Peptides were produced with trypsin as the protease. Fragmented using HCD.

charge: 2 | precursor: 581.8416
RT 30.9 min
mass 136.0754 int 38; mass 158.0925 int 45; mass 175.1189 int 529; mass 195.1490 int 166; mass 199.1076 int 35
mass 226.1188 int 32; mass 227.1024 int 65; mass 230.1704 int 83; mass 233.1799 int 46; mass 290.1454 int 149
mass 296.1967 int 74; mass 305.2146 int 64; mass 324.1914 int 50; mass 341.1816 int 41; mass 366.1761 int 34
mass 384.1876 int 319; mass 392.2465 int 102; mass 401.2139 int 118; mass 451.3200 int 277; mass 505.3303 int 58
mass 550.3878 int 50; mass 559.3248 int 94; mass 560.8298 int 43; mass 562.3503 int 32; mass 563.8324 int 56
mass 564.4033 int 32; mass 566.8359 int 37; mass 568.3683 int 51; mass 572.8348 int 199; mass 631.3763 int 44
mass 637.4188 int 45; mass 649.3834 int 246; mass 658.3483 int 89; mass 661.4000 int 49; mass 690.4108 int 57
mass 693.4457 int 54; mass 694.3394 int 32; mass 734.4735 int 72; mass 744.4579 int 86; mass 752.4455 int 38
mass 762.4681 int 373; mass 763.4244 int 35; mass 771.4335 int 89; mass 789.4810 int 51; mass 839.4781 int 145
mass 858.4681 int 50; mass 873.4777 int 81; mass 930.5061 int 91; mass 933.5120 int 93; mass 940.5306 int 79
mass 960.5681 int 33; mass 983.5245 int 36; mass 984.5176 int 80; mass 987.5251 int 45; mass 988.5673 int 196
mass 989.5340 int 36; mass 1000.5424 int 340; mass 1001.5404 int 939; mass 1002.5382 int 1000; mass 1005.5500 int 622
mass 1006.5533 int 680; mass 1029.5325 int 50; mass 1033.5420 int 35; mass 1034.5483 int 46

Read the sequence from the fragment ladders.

The uncharged mass of the precursor at m/z 581.8416 (2+) is 1161.669 Da.

y ions, from the C-terminus, starting at water plus a proton (19.018):
y1 175.1189: +156.1011 = R
y3 401.2139: +226.0950 = a gap that could be E + P
y? 658.3483: +257.1344 = a gap that could be A + W, or R + T
y? 771.4335: +113.0852 = L/I
Mass difference, last y ion to MH+: 391.24 = S with the terminal +304.21

b ladder from the N-terminus, baseline proton = 1.007:
b1 392.2465: +391.2392 = S with the terminal +304.21
b2 505.3303: +113.0838 = L/I
b3 562.3503: +57.0200 = G
b4 649.3834: +87.0331 = S
b5 762.4681: +113.0847 = L/I
b7 988.5673: +226.0992 = a gap that could be E + P
Subtract the last b ion from the whole peptide (MH+, less water): 156.10 = R

These singly charged ions give only part of the sequence: (tmtpro)-SLGSL<226.0992>R. Leu and Ile weigh the same, so both are written L.

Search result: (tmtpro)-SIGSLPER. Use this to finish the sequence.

PE accounts for the 226.0992 gap (calc. 226.095).
Peptide mass: 1161.668 Da (calculated).

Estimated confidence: high, 98%
Peak annotations:
ion	m/z
y1-NH3	158.0925
y1	175.1189
tag ion	305.2146
y3-NH3	384.1876
b1	392.2465
y3	401.2139
b2	505.3303
b3	562.3503
parent-H2O++	572.8348
b4-H2O	631.3763
b4	649.3834
y6	658.3483
a5	734.4735
b5-H2O	744.4579
b5	762.4681
y7	771.4335
a7	960.5681
b7	988.5673